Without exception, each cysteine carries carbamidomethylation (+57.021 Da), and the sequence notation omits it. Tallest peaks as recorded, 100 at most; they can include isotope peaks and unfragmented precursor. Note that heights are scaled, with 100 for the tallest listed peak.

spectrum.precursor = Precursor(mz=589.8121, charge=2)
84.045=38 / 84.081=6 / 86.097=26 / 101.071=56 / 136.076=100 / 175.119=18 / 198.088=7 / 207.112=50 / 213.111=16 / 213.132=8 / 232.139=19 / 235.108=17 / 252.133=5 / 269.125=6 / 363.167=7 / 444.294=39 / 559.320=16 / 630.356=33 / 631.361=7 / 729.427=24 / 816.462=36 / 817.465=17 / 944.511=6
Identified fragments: 175.119 [y_1]; 232.139 [y_2]; 444.294 [y_4]; 559.320 [y_5]; 630.356 [y_6]; 729.427 [y_7]; 816.462 [y_8]; 944.511 [y_9]; 235.108 [b_2]; 363.167 [b_3]; 207.112 [a_2]; 84.045 [Imm-Q-NH3]; 86.097 [Imm-L/I]; 101.071 [Imm-Q]; 136.076 [Imm-Y]; 631.361 [y_6 isotope]; 817.465 [y_8 isotope]
Candidates:
1) YAQSVADLVGR: secure
Modifications: none | Precursor error: +0.4 ppm | Share of listed intensity explained: 91% | Cleavages seen: 8 of 10 | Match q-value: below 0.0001 | Residues whose order the peaks leave open: Y1-A2, L8-V9

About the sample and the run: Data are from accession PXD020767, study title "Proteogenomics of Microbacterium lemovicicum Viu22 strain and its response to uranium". The sample derives from Microbacterium sp. LEw-1055. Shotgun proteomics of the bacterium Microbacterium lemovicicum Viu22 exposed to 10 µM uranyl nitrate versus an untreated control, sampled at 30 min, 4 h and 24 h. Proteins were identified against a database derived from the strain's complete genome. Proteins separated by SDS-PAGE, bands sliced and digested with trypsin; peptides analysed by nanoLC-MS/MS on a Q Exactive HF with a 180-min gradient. Experimental condition: strain: Viu22. enzyme=trypsin. MS/MS acquired on Q Exactive HF.